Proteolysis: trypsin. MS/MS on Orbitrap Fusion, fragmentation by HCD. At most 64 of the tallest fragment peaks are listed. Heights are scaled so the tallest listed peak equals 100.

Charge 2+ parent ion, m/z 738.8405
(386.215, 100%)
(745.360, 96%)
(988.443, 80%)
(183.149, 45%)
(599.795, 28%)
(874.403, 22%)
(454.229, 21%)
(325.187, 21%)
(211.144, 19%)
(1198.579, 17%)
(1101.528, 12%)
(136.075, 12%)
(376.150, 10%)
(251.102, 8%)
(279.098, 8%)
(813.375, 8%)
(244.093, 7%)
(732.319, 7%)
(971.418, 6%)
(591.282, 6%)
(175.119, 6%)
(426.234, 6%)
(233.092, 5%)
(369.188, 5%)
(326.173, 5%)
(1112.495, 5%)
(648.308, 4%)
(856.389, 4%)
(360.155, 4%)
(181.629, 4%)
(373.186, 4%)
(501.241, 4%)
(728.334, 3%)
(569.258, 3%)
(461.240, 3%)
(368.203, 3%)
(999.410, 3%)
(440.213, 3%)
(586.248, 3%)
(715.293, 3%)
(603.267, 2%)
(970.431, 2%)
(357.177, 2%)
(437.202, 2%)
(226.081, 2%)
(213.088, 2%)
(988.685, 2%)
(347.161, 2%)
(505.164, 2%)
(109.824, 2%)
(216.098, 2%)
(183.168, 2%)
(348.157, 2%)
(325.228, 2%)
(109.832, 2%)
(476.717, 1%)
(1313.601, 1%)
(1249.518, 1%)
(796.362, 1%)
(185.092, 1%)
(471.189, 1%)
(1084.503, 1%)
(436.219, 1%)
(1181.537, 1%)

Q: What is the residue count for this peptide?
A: Number of residues: 12.

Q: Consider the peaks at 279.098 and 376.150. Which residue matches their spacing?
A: Observed 97.052, residue mass 97.053, matched to proline (P).

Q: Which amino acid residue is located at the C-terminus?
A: Arginine, R.

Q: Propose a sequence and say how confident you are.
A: YDPINEPFDPNR [0.99]

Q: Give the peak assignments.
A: {"136.075": "imm Y", "175.119": "y1", "183.149": "PI-CO internal", "185.092": "DP-CO internal", "211.144": "PI internal", "213.088": "DP internal", "216.098": "NE-CO internal", "226.081": "NE-H2O internal", "244.093": "NE internal", "251.102": "a2", "279.098": "b2", "325.187": "PIN internal", "326.173": "DPI internal", "348.157": "a3", "357.177": "INE internal", "360.155": "PFD internal", "368.203": "y3-H2O", "369.188": "y3-NH3", "373.186": "y6++", "376.150": "b3", "386.215": "y3", "440.213": "DPIN internal", "454.229": "PINE internal", "501.241": "y4", "586.248": "b5-NH3", "591.282": "y10-NH3++", "599.795": "y10++", "648.308": "y5", "715.293": "b6-NH3", "728.334": "y6-NH3", "732.319": "b6", "745.360": "y6", "856.389": "y7-H2O", "874.403": "y7", "970.431": "y8-H2O", "971.418": "y8-NH3", "988.443": "y8", "1084.503": "y9-NH3", "1101.528": "y9", "1198.579": "y10", "1313.601": "y11"}

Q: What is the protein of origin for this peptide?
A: GrpE protein homolog 2, mitochondrial (Mge2, Q8LB47), residues 262 to 273 (other genes whose proteins hold it: 2).